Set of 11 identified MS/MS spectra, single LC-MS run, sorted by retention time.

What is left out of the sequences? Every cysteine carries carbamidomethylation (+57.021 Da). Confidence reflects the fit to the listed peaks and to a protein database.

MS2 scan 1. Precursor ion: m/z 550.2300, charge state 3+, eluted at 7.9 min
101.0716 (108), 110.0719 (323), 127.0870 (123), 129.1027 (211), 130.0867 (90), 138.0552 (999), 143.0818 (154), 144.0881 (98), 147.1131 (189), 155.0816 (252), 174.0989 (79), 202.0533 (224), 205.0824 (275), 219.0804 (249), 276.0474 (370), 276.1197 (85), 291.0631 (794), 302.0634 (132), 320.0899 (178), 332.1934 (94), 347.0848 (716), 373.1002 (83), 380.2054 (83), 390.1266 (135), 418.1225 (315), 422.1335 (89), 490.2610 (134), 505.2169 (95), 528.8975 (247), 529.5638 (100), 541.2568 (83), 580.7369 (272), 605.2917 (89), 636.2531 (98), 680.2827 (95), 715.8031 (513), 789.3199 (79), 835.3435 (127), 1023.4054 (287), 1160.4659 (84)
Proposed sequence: AM[+15.9949]AAQHGMDDDGTGQK
Est. probability: 99%
Alternative assignments: none
PTMs: oxidation on M2; Protein: Gelsolin (GSN, P06396); Order taken from the database: A4-Q5, G7-M8, G12-T13, G14-Q15
Assigned peaks: Imm-Q at 101.0716 | Imm-H at 110.0719 | y1-H2O at 129.1027 | y1-NH3 at 130.0867 | y1 at 147.1131 | b2-CH4SO at 155.0816 | b2 at 219.0804 | y3 at 332.1934 | y5 at 490.2610 | parent-CH4SO+++ at 528.8975 | y11++ at 580.7369 | y6 at 605.2917 | y12-NH3++ at 636.2531 | y13++ at 680.2827 | y14++ at 715.8031 | y15++ at 789.3199 | y8 at 835.3435 | y10 at 1023.4054 | y11 at 1160.4659

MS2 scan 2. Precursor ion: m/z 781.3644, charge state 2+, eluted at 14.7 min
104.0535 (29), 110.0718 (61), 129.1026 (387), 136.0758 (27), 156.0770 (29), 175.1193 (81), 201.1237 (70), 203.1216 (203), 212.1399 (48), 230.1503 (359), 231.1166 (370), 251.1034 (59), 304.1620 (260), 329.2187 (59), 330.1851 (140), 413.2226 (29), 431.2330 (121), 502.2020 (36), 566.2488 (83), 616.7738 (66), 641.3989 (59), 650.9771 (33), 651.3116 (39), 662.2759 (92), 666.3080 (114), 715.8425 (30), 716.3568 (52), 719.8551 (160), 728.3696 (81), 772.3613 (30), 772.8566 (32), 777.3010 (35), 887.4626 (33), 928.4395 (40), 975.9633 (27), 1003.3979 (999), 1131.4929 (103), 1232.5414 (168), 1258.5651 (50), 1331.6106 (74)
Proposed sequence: MVVTKPEDNEDER
Est. probability: 99%
Alternative assignments: none
PTMs: none; Protein: Inter-alpha-trypsin inhibitor heavy chain H3 (ITIH3, Q06033); Order taken from the database: P6-E7, N9-D11
Assigned peaks: Imm-M at 104.0535 | y1 at 175.1193 | VT internal at 201.1237 | a2 at 203.1216 | TK-H2O internal at 212.1399 | TK internal at 230.1503 | b2 at 231.1166 | y2 at 304.1620 | VTK internal at 329.2187 | b3 at 330.1851 | b4-H2O at 413.2226 | b4 at 431.2330 | y8++ at 502.2020 | y9++ at 566.2488 | y10++ at 616.7738 | y5 at 662.2759 | y11++ at 666.3080 | y12++ at 715.8425 | parent-H2O++ at 772.3613 | parent-NH3++ at 772.8566 | y6 at 777.3010 | y8 at 1003.3979 | y9 at 1131.4929 | y10 at 1232.5414 | b11 at 1258.5651 | y11 at 1331.6106

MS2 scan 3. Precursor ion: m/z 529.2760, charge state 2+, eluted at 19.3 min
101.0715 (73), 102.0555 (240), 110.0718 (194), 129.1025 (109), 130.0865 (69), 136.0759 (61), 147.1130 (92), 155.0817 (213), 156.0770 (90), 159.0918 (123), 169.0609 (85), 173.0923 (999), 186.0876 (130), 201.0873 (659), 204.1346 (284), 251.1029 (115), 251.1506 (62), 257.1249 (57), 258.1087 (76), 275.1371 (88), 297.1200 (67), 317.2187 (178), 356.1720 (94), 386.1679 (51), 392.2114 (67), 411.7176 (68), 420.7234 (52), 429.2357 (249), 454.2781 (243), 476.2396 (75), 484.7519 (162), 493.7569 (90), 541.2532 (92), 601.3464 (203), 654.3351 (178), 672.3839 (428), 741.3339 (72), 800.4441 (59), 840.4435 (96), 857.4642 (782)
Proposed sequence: AEGQAFHLGK
Est. probability: 99%
Alternative assignments: none
PTMs: none; Protein: Apolipoprotein D (APOD, P05090); Order taken from the database: none
Assigned peaks: Imm-Q at 101.0715 | Imm-E at 102.0555 | Imm-H at 110.0718 | y1-H2O at 129.1025 | y1-NH3 at 130.0865 | y1 at 147.1130 | a2 at 173.0923 | GQ internal at 186.0876 | b2 at 201.0873 | y2 at 204.1346 | HL internal at 251.1506 | GQA internal at 257.1249 | b3 at 258.1087 | y3 at 317.2187 | AFH internal at 356.1720 | b4 at 386.1679 | y7-NH3++ at 392.2114 | y8-NH3++ at 420.7234 | y8++ at 429.2357 | y4 at 454.2781 | y9-H2O++ at 484.7519 | y9++ at 493.7569 | y5 at 601.3464 | y6 at 672.3839 | b7 at 741.3339 | y7 at 800.4441 | y8-NH3 at 840.4435 | y8 at 857.4642

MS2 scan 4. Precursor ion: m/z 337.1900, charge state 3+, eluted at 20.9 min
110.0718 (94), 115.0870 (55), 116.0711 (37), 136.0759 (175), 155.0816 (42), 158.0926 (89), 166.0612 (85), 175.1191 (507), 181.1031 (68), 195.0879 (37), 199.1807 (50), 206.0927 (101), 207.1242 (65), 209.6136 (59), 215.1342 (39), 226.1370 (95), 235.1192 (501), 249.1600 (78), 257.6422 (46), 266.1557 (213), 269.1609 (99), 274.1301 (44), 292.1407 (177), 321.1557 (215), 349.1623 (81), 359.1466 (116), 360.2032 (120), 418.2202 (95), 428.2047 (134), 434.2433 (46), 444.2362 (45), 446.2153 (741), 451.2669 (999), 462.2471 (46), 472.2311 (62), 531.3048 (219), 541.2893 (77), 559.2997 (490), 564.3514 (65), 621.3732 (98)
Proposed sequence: PHGPGLIYR
Est. probability: 98%
Alternative assignments: none
PTMs: none; Protein: Alpha-2-HS-glycoprotein (AHSG, P02765); Order taken from the database: P1-H2, I7-Y8
Assigned peaks: Imm-H at 110.0718 | Imm-Y at 136.0759 | GP internal at 155.0816 | y1-NH3 at 158.0926 | y1 at 175.1191 | HG internal at 195.0879 | a2 at 207.1242 | y3++ at 226.1370 | b2 at 235.1192 | b3-H2O at 274.1301 | b3 at 292.1407 | y2-NH3 at 321.1557 | HGPG internal at 349.1623 | a5 at 418.2202 | b5-H2O at 428.2047 | y3-NH3 at 434.2433 | b5 at 446.2153 | y3 at 451.2669 | a6 at 531.3048 | b6-H2O at 541.2893 | b6 at 559.2997 | y4 at 564.3514 | y5 at 621.3732

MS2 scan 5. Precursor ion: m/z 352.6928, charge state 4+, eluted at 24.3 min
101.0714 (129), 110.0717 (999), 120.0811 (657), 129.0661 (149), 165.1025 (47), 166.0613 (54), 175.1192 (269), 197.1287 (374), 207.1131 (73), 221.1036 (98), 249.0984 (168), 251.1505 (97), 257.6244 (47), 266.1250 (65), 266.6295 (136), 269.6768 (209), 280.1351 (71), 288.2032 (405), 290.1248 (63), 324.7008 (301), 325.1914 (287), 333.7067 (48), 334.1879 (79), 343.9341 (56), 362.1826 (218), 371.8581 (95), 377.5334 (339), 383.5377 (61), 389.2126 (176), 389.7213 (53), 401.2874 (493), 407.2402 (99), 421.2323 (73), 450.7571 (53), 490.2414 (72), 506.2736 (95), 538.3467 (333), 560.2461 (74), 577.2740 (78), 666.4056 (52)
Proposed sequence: EIHQSFQHLLR
Est. probability: 99%
Alternative assignments: none
PTMs: none; Protein: Alpha-1-antichymotrypsin (SERPINA3, P01011); Order taken from the database: E1-I2, H3-Q4
Assigned peaks: Imm-Q at 101.0714 | Imm-H at 110.0717 | Imm-F at 120.0811 | y1 at 175.1192 | IH internal at 251.1505 | HQ internal at 266.1250 | y4++ at 269.6768 | y2 at 288.2032 | y5-NH3++ at 325.1914 | y5++ at 333.7067 | b3-H2O at 362.1826 | y9+++ at 389.2126 | y3 at 401.2874 | y6++ at 407.2402 | y7++ at 450.7571 | b4-H2O at 490.2414 | y8-NH3++ at 506.2736 | y4 at 538.3467 | b5-H2O at 577.2740 | y5 at 666.4056

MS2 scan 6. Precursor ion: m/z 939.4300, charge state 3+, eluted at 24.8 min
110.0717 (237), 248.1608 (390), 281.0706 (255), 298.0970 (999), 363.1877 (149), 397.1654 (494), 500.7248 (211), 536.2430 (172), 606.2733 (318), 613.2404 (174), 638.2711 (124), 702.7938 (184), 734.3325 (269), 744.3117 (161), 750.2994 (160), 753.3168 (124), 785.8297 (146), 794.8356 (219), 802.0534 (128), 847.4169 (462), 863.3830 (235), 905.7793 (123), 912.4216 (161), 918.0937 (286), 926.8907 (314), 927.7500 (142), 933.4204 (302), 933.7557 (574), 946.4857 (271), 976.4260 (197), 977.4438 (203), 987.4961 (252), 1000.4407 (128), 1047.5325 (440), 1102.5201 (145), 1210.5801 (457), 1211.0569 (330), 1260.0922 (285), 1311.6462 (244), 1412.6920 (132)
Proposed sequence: CHVTDHIHAGM[+15.9949]ETTYTVLQNEDTK
Est. probability: 99%
Alternative assignments: none
PTMs: oxidation on M11; Protein: Ceruloplasmin (CP, P00450); Order taken from the database: C1-H2, T4-D5, G10-M11, T14-Y15, N20-E21, T23-K24
Assigned peaks: Imm-H at 110.0717 | y2 at 248.1608 | b2 at 298.0970 | y3 at 363.1877 | b3 at 397.1654 | b8++ at 500.7248 | b9++ at 536.2430 | y5 at 606.2733 | b5 at 613.2404 | b11++ at 638.2711 | b12++ at 702.7938 | y6 at 734.3325 | b13-H2O++ at 744.3117 | b6 at 750.2994 | b13++ at 753.3168 | b14-H2O++ at 794.8356 | y7 at 847.4169 | b7 at 863.3830 | parent-CH4SO+++ at 918.0937 | b16-H2O++ at 926.8907 | parent-H2O+++ at 933.4204 | parent-NH3+++ at 933.7557 | y8 at 946.4857 | b17-H2O++ at 976.4260 | y17++ at 977.4438 | b8 at 1000.4407 | y9 at 1047.5325 | y19++ at 1102.5201 | y22++ at 1260.0922 | y11 at 1311.6462 | y12 at 1412.6920

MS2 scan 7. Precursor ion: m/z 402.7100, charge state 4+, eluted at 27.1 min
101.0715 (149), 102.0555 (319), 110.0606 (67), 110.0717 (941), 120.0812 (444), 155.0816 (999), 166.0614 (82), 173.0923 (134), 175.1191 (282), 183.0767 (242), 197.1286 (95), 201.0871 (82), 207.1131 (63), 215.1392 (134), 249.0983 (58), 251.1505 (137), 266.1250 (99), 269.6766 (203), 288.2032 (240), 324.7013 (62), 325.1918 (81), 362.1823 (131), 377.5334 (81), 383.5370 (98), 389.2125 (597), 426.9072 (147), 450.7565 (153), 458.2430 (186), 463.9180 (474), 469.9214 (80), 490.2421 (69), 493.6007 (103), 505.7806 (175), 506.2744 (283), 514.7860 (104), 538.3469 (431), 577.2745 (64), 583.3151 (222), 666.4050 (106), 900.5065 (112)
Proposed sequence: EAEIHQSFQHLLR
Est. probability: 90%
Alternative assignments: none
PTMs: none; Protein: Alpha-1-antichymotrypsin (SERPINA3, P01011); Order taken from the database: S7-F8, H10-L11
Assigned peaks: Imm-Q at 101.0715 | a1 at 102.0555 | Imm-H at 110.0717 | Imm-F at 120.0812 | a2 at 173.0923 | y1 at 175.1191 | b2-H2O at 183.0767 | b2 at 201.0871 | IH internal at 251.1505 | HQ internal at 266.1250 | y4++ at 269.6766 | y2 at 288.2032 | y5-NH3++ at 325.1918 | y9+++ at 389.2125 | y10+++ at 426.9072 | y7++ at 450.7565 | y11+++ at 469.9214 | y12+++ at 493.6007 | y8-H2O++ at 505.7806 | y8-NH3++ at 506.2744 | y8++ at 514.7860 | y4 at 538.3469 | y9++ at 583.3151 | y5 at 666.4050 | y7 at 900.5065

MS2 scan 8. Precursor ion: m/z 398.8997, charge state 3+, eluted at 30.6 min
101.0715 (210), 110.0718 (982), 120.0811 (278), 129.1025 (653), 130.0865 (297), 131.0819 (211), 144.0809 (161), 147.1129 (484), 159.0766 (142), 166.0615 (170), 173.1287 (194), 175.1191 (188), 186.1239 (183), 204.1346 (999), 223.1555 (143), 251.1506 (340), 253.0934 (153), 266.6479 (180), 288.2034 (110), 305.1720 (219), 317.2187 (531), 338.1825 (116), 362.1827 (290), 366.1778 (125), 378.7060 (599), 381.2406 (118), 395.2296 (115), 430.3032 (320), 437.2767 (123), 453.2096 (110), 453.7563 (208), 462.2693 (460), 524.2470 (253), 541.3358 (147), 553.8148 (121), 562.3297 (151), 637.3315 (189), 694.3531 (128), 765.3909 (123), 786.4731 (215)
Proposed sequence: ASLHDLQLLGK
Est. probability: 99%
Alternative assignments: none
PTMs: none; Protein: Apolipoprotein B-100 (APOB, P04114); Order taken from the database: none
Assigned peaks: Imm-Q at 101.0715 | Imm-H at 110.0718 | y1-H2O at 129.1025 | y1-NH3 at 130.0865 | a2 at 131.0819 | y1 at 147.1129 | b2 at 159.0766 | y2-H2O at 186.1239 | y2 at 204.1346 | LH-CO internal at 223.1555 | LH internal at 251.1506 | HD internal at 253.0934 | y3 at 317.2187 | SLH internal at 338.1825 | LHD internal at 366.1778 | y4 at 430.3032 | SLHD internal at 453.2096 | y8-NH3++ at 453.7563 | y8++ at 462.2693 | b5 at 524.2470 | y5-NH3 at 541.3358 | y10-NH3++ at 553.8148 | y10++ at 562.3297 | b6 at 637.3315 | b7 at 765.3909 | y7 at 786.4731

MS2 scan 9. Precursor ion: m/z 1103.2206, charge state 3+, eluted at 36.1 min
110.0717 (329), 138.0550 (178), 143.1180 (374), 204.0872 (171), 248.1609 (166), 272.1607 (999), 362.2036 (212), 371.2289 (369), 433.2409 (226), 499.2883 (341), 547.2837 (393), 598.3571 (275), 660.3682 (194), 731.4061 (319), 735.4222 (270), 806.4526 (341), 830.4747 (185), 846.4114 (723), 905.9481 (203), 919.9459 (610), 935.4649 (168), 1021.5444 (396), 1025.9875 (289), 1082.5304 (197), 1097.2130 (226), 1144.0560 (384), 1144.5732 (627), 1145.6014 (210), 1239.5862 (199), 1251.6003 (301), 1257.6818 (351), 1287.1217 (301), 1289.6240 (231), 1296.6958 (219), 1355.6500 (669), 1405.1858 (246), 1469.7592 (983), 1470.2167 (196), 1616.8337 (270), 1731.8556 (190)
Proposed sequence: SALVQVHASQPSSFHDFPDLGQEVALNANTK
Est. probability: 99%
Alternative assignments: none
PTMs: none; Protein: Apolipoprotein B-100 (APOB, P04114); Order taken from the database: S1-L3, S9-Q10, P11-H15, P18-D19, G21-E23, T30-K31
Assigned peaks: Imm-H at 110.0717 | y2 at 248.1609 | b3 at 272.1607 | y3 at 362.2036 | b4 at 371.2289 | y4 at 433.2409 | b5 at 499.2883 | y5 at 547.2837 | b6 at 598.3571 | y6 at 660.3682 | y7 at 731.4061 | b7 at 735.4222 | b8 at 806.4526 | y8 at 830.4747 | b16++ at 846.4114 | b17++ at 919.9459 | b10 at 1021.5444 | b19++ at 1025.9875 | b20++ at 1082.5304 | parent-H2O+++ at 1097.2130 | y21++ at 1144.0560 | b23++ at 1239.5862 | y23++ at 1251.6003 | y12 at 1257.6818 | y24++ at 1287.1217 | y25++ at 1355.6500 | y26++ at 1405.1858 | y14 at 1469.7592 | y15 at 1616.8337 | y16 at 1731.8556

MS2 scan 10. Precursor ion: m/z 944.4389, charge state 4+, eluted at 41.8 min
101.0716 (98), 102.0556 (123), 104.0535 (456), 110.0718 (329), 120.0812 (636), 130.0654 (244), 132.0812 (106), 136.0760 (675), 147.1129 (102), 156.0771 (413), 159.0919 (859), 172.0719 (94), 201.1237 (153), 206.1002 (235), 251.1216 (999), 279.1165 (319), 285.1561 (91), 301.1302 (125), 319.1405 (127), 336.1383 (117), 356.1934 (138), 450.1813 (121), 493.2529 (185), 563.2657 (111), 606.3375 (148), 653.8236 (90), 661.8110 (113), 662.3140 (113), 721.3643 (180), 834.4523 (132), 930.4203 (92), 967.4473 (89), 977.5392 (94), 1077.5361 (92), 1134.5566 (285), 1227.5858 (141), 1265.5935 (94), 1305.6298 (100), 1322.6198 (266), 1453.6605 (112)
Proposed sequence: MFGNLQGLTM[+15.9949]HVGDEVNWYLMGMGNEIDLHTVH
Est. probability: 95%
Alternative assignments: none
PTMs: oxidation on M10; Protein: Ceruloplasmin (CP, P00450); Order taken from the database: M1-F2, Q6-N17, W18-L20, N25-E26, T31-V32
Assigned peaks: Imm-Q at 101.0716 | Imm-E at 102.0556 | Imm-M at 104.0535 | Imm-H at 110.0718 | Imm-F at 120.0812 | Imm-Y at 136.0760 | y1 at 156.0771 | Imm-W at 159.0919 | GN internal at 172.0719 | TV internal at 201.1237 | a2 at 251.1216 | b2 at 279.1165 | GNL internal at 285.1561 | NW internal at 301.1302 | FGN internal at 319.1405 | b3 at 336.1383 | y3 at 356.1934 | b4 at 450.1813 | y4 at 493.2529 | b5 at 563.2657 | y5 at 606.3375 | y12++ at 661.8110 | y12++ isotope at 662.3140 | y6 at 721.3643 | y7 at 834.4523 | b17++ at 930.4203 | y9 at 1077.5361 | y10 at 1134.5566 | y11 at 1265.5935 | y12 at 1322.6198 | y13 at 1453.6605

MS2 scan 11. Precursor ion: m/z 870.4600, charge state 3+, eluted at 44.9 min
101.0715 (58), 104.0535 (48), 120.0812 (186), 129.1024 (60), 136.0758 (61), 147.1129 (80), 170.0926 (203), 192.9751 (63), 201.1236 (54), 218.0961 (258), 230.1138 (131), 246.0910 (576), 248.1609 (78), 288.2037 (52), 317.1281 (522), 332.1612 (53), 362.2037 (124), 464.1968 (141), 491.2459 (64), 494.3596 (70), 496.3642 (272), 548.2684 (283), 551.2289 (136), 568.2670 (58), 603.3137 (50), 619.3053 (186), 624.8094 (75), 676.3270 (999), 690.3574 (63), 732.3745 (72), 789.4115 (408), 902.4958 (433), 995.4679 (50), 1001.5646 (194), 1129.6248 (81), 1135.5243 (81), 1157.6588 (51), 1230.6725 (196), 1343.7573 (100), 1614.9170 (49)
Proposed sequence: NMAFSPFSIASLLTQVLLGAGENTK
Est. probability: 99%
Alternative assignments: none
PTMs: none; Protein: Plasma protease C1 inhibitor (SERPING1, P05155); Order taken from the database: N1-M2, P6-I9, A10-L12
Assigned peaks: Imm-Q at 101.0715 | Imm-M at 104.0535 | Imm-F at 120.0812 | y1-H2O at 129.1024 | y1 at 147.1129 | SI internal at 201.1236 | a2 at 218.0961 | TQ internal at 230.1138 | b2 at 246.0910 | y2 at 248.1609 | b3 at 317.1281 | FSP internal at 332.1612 | y3 at 362.2037 | b4 at 464.1968 | y4 at 491.2459 | y5 at 548.2684 | b5 at 551.2289 | PFSIAS internal at 603.3137 | y6 at 619.3053 | y7 at 676.3270 | y8 at 789.4115 | y9 at 902.4958 | b9 at 995.4679 | y10 at 1001.5646 | y11 at 1129.6248 | b11-H2O at 1135.5243 | y12 at 1230.6725 | y13 at 1343.7573 | y16 at 1614.9170

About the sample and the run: Biological source: Homo sapiens. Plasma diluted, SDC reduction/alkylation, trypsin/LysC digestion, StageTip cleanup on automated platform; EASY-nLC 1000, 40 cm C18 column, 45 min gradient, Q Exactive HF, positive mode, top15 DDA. Experimental condition: material: blood plasma. Ion dissociation was performed by HCD.